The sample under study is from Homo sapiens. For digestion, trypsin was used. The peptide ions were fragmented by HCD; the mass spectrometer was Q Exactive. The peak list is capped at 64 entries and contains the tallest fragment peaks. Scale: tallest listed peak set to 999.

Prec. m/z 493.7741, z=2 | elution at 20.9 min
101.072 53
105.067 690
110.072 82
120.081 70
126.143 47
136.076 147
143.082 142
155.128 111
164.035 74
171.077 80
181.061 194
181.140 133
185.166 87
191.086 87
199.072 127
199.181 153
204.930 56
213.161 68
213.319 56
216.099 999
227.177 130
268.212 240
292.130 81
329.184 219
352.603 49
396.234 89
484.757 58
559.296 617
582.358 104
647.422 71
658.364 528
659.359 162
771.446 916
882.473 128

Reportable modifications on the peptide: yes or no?
Yes. Present: a heavy SILAC label on R8.

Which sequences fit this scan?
{"SQLVYQSR(+6.02)": "99%"}

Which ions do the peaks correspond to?
b2: 216.099
y6: 771.446
y4: 559.296
y5: 658.364
b3: 329.184
Y immonium: 136.076
y1: 181.140
b2-NH3: 199.072
y3: 396.234
internal LV-CO: 185.166
internal YQ: 292.130
internal LV: 213.161
Q immonium: 101.072

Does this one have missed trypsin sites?
Missed cleavages: none.

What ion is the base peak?
m/z 216.099 is b2: the first 2 residues (SQ), charge 1+.